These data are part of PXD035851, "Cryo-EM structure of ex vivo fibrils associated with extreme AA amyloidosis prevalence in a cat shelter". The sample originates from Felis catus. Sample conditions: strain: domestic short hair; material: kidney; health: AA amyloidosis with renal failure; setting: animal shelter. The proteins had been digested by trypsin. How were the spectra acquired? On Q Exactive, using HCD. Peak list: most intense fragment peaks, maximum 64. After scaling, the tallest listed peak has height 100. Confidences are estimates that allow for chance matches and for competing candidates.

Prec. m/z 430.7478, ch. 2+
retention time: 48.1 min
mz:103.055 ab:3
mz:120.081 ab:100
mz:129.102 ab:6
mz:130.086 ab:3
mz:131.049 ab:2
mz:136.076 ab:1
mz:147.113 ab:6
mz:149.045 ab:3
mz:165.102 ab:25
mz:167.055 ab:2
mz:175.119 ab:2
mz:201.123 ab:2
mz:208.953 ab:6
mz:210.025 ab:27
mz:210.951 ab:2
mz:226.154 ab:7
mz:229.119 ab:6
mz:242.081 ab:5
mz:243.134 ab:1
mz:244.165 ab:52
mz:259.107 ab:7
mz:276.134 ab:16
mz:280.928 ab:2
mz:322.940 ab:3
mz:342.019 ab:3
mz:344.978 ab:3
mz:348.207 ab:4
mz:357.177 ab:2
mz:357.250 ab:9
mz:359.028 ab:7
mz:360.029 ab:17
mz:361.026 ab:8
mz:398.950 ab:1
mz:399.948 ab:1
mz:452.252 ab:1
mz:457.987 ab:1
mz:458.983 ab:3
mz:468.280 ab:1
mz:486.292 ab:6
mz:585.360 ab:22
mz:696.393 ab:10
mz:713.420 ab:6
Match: FQVELPK
Match probability: 0.99
Chemical formula: C41H65N9O11 | Error: +0.8 ppm | Cleavages seen: 6 of 6 | Specificity: one end was not made by the enzyme
Peak identities: immonium F (120.081) | y1-H2O+ (129.102) | y1-NH3+ (130.086) | y1+ (147.113) | int. VE-CO (201.123) | y2-H2O+ (226.154) | int. VE (229.119) | int. EL (243.134) | y2+ (244.165) | b2-NH3+ (259.107) | b2+ (276.134) | y6-H2O++ (348.207) | int. QVE (357.177) | y3+ (357.250) | y4-H2O+ (468.280) | y4+ (486.292) | y5+ (585.360) | y6-NH3+ (696.393) | y6+ (713.420)